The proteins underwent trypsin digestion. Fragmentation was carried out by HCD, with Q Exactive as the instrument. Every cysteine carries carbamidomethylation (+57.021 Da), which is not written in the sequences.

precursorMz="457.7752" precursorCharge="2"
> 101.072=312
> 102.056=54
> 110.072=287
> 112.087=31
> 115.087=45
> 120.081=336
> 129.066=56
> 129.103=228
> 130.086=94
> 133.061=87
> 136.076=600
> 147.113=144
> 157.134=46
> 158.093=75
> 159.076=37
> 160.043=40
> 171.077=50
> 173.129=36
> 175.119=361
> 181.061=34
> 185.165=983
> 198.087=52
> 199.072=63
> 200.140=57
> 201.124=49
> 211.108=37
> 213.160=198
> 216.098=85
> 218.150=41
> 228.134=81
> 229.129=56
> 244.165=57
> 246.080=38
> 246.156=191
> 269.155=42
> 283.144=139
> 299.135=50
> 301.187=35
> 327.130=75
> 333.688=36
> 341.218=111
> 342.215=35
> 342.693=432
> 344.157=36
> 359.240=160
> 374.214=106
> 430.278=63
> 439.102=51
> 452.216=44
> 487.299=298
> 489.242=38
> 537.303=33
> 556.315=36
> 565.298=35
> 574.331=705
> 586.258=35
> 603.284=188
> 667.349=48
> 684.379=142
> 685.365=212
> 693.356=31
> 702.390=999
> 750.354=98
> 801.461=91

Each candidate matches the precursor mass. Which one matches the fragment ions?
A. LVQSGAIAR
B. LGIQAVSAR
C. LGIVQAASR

Choice A, LVQSGAIAR. Number of matched b and y ions: 11 for A, 3 for B and 2 for C.

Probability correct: 0.99
Peaks accounted for:
m/z 101.072: Q immonium
m/z 112.087: R-NH3 immonium
m/z 129.066: internal GA
m/z 158.093: y1-NH3+
m/z 175.119: y1+
m/z 185.165: a2+
m/z 198.087: internal QS-H2O
m/z 200.140: internal VQ-CO
m/z 213.160: b2+
m/z 216.098: internal QS
m/z 228.134: internal VQ
m/z 229.129: y2-NH3+
m/z 246.156: y2+
m/z 341.218: b3+
m/z 342.215: y3-NH3+
m/z 342.693: y7-H2O++
m/z 344.157: internal QSGA
m/z 359.240: y3+
m/z 430.278: y4+
m/z 487.299: y5+
m/z 556.315: b6+
m/z 574.331: y6+
m/z 684.379: y7-H2O+
m/z 685.365: y7-NH3+
m/z 702.390: y7+
m/z 801.461: y8+